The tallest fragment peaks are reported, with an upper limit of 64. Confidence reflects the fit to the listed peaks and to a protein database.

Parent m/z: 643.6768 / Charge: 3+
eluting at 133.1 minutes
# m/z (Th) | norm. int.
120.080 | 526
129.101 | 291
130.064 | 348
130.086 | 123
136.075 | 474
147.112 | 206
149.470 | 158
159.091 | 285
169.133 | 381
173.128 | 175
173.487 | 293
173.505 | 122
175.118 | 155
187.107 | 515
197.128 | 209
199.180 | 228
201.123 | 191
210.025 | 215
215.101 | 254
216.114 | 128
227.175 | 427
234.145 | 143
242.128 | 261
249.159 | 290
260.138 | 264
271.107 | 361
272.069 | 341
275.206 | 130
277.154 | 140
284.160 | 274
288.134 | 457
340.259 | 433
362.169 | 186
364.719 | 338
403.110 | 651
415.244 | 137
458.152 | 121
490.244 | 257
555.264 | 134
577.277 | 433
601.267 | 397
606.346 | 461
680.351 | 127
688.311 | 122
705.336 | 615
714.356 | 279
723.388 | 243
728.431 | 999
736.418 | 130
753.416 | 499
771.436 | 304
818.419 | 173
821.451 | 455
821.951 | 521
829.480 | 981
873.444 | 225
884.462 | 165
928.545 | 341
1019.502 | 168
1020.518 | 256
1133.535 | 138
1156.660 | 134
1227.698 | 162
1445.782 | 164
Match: WTPVSMADLVTPEQVKK
ID confidence: 0.99
Runners-up: none
Modifications: none
Formula: C87H141N21O26S
Calculated mass: 1928.0077 Da
Error: +0.4 ppm
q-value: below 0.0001
Precursor neutral mass: 1928.009 Da
Assignments: 728.431 y6; 829.480 y7; 821.951 y15(2+) M+1; 288.134 b2; 821.451 y15(2+); 601.267 int PVSMAD; 928.545 y8; 364.719 y6(2+); 129.101 y1-18; 159.091 imm. W; 284.160 int PVS; 260.138 a2; 723.388 y13(2+); 147.112 y1; 1445.782 y13; 1227.698 y11; 415.244 y7(2+); 1156.660 y10; 275.206 y2; 130.086 y1-17

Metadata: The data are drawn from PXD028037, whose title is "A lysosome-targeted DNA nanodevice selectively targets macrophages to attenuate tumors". The sample was sourced from Mus musculus. The study asks why tumor-associated macrophages cross-present antigens poorly, linking this to hyperactive lysosomal cysteine protease activity, and tests a lysosome-targeted DNA nanodevice (E64-DNA) that inhibits these proteases in mouse tumor models. Proteomics compared whole-cell lysates of M1 and M2 bone marrow-derived macrophages and sorted M1-like and M2-like tumor-associated macrophages. Proteins were subjected to digestion with trypsin. Instrument: Orbitrap Fusion Lumos; fragmentation: HCD.